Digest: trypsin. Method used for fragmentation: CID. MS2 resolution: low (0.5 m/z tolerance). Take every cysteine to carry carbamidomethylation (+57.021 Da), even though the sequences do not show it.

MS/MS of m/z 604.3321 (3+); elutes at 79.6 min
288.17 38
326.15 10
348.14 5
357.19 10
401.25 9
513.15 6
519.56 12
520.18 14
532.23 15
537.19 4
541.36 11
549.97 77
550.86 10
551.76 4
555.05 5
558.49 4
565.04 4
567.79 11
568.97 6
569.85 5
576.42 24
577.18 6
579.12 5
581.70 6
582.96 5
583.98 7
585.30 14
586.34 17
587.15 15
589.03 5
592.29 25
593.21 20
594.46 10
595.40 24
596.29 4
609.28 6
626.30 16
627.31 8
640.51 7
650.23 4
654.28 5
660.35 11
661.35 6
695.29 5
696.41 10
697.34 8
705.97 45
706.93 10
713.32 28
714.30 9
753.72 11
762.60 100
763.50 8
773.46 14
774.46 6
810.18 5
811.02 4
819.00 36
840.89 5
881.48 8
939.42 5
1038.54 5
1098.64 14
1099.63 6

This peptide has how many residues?
Residue count: 16.

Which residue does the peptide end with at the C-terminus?
R, arginine.

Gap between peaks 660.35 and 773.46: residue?
Peak-to-peak difference 113.11; matches leucine or isoleucine (L/I), residue mass 113.08.

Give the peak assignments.
288.17 is y2, 357.19 is b7++, 401.25 is y3, 513.15 is b5, 520.18 is b10++, 532.23 is y4, 549.97 is y9++, 576.42 is b11++, 609.28 is b6-NH3, 626.30 is b6, 627.31 is b6 M+1, 660.35 is y5, 661.35 is y5 M+1, 695.29 is b7-H2O, 705.97 is b13++, 713.32 is b7, 714.30 is b7 M+1, 762.60 is b14++, 773.46 is y6, 774.46 is y6 M+1, 819.00 is b15++, 939.42 is b9, 1038.54 is b10, 1098.64 is y9, 1099.63 is y9 M+1

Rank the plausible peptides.
QQAANISPEVIQMLLR, 0.99